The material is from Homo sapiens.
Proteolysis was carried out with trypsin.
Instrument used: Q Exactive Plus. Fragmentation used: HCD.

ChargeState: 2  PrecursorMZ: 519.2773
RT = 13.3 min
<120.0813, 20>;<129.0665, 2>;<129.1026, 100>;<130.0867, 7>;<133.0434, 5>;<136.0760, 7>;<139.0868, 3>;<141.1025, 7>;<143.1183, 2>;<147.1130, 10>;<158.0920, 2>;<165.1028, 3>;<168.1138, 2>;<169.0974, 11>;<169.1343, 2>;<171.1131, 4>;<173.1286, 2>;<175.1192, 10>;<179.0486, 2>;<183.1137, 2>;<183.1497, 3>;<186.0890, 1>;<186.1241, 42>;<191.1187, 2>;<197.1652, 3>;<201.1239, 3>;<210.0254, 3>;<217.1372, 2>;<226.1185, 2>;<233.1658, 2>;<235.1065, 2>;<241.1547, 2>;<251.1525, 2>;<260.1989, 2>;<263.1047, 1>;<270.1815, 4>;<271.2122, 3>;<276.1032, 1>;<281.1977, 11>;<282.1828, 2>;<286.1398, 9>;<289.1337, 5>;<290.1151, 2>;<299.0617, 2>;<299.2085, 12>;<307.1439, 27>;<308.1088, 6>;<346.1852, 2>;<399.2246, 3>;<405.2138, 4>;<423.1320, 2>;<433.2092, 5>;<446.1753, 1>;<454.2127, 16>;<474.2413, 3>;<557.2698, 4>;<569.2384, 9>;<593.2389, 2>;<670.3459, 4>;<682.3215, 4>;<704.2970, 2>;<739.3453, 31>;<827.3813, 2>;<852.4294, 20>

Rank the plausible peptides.
GKIGLDFC(cam)K - 99%

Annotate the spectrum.
129.1026 y1-H2O | 186.1241 b2 | 739.3453 y6 | 307.1439 y2 | 120.0813 imm(F) | 852.4294 y7 | 454.2127 y3 | 299.2085 b3 | 281.1977 b3-H2O | 169.0974 b2-NH3 | 147.1130 y1 | 569.2384 y4 | 286.1398 internal-GLD | 130.0867 y1-NH3 | 308.1088 internal-FC(cam) | 133.0434 imm(C(cam)) | 289.1337 y2-H2O | 433.2092 internal-GLDF | 171.1131 internal-IG | 682.3215 y5 | 399.2246 internal-IGLD | 271.2122 a3 | 143.1183 internal-IG-CO | 290.1151 y2-NH3 | 235.1065 internal-DF-CO | 168.1138 b2-H2O | 423.1320 internal-DFC(cam) | 282.1828 b3-NH3 | 263.1047 internal-DF

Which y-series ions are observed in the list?
y1, y2, y3, y4, y5, y6 and y7.

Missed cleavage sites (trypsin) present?
1; cleavage was missed after K2.

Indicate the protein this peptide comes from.
ATP-dependent RNA helicase DDX3X (DDX3X, O00571), residues 334 to 342; the same sequence is also encoded elsewhere (other genes: 1).